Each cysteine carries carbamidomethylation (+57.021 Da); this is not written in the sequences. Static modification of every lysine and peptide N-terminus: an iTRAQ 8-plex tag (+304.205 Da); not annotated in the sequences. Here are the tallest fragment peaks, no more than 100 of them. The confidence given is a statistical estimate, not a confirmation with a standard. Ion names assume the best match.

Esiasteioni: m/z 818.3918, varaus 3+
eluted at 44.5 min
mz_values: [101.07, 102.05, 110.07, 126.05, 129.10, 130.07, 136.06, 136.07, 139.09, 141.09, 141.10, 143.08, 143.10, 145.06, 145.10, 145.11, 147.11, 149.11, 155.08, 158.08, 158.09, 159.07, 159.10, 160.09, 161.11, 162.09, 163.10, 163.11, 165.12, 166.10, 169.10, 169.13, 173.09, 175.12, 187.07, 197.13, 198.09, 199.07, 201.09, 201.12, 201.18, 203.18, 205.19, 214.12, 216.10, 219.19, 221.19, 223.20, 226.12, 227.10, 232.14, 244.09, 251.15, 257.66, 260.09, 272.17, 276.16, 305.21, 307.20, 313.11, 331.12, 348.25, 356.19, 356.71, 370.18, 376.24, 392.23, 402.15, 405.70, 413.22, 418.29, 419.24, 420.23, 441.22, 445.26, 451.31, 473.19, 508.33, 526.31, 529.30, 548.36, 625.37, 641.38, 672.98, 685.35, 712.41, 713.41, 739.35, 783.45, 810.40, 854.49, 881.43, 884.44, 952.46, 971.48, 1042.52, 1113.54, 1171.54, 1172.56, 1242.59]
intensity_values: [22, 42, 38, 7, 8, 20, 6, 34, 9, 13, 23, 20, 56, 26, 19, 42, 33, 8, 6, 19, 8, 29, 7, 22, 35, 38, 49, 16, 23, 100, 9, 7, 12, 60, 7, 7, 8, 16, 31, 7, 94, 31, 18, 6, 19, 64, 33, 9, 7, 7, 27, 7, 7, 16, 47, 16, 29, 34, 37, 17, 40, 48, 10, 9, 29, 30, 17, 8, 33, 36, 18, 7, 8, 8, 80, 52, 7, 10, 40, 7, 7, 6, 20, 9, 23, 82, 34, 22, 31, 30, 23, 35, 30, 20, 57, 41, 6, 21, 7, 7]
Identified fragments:
175.12  y1 +R
276.16  y2 +T
413.22  y3 +H
526.31  y4 +L
625.37  y5 +V
712.41  y6 +S
356.71  y6^2
884.44  y8 +GD
971.48  y9 +S
1042.52  y10 +A
1171.54  y11 +E
1242.59  y12 +A
376.24  b1 +A
739.35  b4 +S(ph)PV
810.40  b5 +A
881.43  b6 +A
952.46  b7 +A
158.09  y1-NH3
405.70  y7-NH3^2
445.26  b2-H3PO4
641.38  b4-H3PO4
783.45  b6-H3PO4
854.49  b7-H3PO4
348.25  a1
198.09  internal ASG-H2O
214.12  internal AAA
216.10  internal ASG
244.09  internal GDA
260.09  internal SGD
331.12  internal ASGD
102.05  Imm-E
110.07  Imm-H
305.21  tag ion
Best candidate: AS(ph)PVAAASGDAEASGDSVLHTR [99%]
Matched intensity: 42% | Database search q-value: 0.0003 | From protein: Ubiquitin-like-conjugating enzyme ATG3 (Atg3, Q9VVS6) | Taxon: Drosophila melanogaster | Measured neutral mass: 2452.154 Da

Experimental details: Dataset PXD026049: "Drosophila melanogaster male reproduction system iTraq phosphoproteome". The sample was sourced from Drosophila melanogaster. Sample details: material: male reproductive system (testis, accessory gland, ejaculatory duct, ejaculatory bulb); extract: TiO2 phosphopeptide enrichment; mixed conditions: Wolbachia wMel-infected and uninfected males, 3 replicates each. Protease used: trypsin. Fragmentation was carried out by HCD, with Q Exactive HF as the instrument.